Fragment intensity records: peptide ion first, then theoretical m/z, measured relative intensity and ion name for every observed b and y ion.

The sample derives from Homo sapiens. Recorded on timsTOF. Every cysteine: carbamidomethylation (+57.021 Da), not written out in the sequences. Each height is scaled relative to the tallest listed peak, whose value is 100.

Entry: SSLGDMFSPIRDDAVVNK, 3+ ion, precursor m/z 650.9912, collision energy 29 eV
460.204 15 b5
530.330 42 y5
596.295 100 b11^2
607.330 33 y11^2
680.865 54 y12^2
832.409 46 y15^2
888.951 48 y16^2

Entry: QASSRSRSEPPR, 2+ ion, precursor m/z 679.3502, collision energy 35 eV
272.172 46 y2
498.267 84 y4
617.300 85 b6
741.400 100 y6
984.533 89 y8
1071.565 61 y9
1086.529 43 b10
1158.597 39 y10
1183.581 74 b11

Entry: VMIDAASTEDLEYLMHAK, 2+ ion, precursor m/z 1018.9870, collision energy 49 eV
231.116 19 b2
355.209 51 y3
459.227 13 b4
486.249 100 y4
530.264 40 b5
601.301 38 b6
688.333 30 b7
762.397 21 y6
789.381 27 b8
891.439 28 y7
1119.550 31 y9
1146.535 35 b11
1349.641 23 y11
1436.673 31 y12
1507.710 16 y13

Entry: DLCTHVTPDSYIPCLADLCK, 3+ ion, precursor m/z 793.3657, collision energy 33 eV
488.733 93 y8^2
535.254 46 y4
563.745 45 b10^2
626.807 50 y10^2
645.277 38 b11^2
670.323 21 y11^2
701.819 42 b12^2
719.376 25 y6
726.324 27 b6
750.345 36 b13^2
776.363 33 y13^2
827.372 27 b7
879.406 34 y7
976.459 100 y8
1039.451 16 b9
1089.543 20 y9
1126.483 13 b10
1289.547 12 b11
1402.631 19 b12